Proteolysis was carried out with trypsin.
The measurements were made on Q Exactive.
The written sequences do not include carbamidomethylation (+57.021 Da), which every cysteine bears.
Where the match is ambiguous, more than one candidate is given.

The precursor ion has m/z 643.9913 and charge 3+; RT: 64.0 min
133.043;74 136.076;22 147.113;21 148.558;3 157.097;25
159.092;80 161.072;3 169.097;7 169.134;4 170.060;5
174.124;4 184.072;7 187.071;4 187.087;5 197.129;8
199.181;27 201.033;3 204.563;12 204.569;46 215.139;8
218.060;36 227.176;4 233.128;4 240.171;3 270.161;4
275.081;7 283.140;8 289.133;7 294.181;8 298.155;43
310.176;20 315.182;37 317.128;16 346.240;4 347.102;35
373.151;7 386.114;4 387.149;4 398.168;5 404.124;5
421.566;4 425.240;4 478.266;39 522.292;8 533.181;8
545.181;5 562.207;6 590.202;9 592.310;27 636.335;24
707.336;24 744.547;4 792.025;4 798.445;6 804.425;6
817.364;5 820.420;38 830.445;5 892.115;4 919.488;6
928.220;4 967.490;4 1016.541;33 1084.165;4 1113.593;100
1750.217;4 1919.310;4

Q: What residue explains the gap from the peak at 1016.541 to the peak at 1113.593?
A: With a residue mass of 97.053, proline (P) matches the gap of 97.052.

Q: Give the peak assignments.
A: y1 +K at 147.113, y2 +Y at 310.176, y4 +PA at 478.266, y5 +N at 592.310, y6 +D at 707.336, y7 +I at 820.420, y8 +V at 919.488, y9 +P at 1016.541, y10 +P at 1113.593, b2 +VG at 157.097, b3 +C at 317.128, b7 at 817.364, a3 at 289.133, int PA at 169.097, int PV-CO at 169.134, int GE at 187.071, int PV at 197.129, int GC at 218.060, int GCG at 275.081, int NPA at 283.140, int PPV at 294.181, int WK at 315.182, int CGE at 347.102, int GEW at 373.151, int DNPA at 398.168, int GCGE at 404.124, int PVID at 425.240, int PPVID at 522.292, int CGEW at 533.181, int PPVIDN at 636.335, imm C(cam) at 133.043, imm Y at 136.076, imm W at 159.092

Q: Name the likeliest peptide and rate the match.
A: VGCGEWKPPVIDNPAYK [99%]

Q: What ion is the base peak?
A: Assignment for m/z 1113.593: y10, i.e. the last 10 residues (PPVIDNPAYK), charge 1+.

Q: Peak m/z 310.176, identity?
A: For m/z 310.176, the assignment is y2: the last 2 residues (YK), charge 1+.

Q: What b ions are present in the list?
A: b2, b3 and b7.